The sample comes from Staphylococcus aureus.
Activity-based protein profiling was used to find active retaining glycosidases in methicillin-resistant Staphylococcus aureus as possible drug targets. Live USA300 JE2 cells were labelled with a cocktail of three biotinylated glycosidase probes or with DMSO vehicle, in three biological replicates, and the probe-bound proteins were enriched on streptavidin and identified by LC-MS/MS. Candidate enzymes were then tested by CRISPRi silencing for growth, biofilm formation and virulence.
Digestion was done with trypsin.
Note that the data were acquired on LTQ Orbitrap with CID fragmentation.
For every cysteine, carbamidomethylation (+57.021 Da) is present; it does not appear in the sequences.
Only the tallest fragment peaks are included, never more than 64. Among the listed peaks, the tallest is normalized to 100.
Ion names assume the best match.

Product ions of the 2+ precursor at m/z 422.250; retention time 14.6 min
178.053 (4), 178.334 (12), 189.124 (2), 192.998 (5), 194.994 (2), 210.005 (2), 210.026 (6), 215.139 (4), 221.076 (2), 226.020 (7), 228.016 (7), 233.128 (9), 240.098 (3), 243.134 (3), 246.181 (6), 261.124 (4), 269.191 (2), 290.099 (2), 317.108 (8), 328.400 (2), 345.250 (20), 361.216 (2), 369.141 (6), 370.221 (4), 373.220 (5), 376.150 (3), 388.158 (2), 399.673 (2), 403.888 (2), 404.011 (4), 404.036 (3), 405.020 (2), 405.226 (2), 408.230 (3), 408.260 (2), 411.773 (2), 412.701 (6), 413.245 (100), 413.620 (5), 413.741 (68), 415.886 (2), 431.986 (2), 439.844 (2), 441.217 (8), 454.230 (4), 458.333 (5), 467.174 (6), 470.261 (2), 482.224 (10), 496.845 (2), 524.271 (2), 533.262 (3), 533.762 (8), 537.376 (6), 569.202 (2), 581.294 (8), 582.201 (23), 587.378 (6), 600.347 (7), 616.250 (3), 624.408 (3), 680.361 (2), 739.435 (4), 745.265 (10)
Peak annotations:
246.181: y2
345.250: y3
458.333: y4
587.378: y5
240.098: b2-NH3
369.141: b3-NH3
482.224: b4-NH3
581.294: b5-NH3
680.361: b6-NH3
413.245: p-H2O++
413.741: p-NH3++
215.139: int EI-CO
243.134: int EI
470.261: int QEIV
Suggested sequence: QQEIVVK
How sure: 90%
Calculated monoisotopic mass: 842.4862 Da
Share of listed intensity explained: 52%
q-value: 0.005
Order not shown by the fragments: V6-K7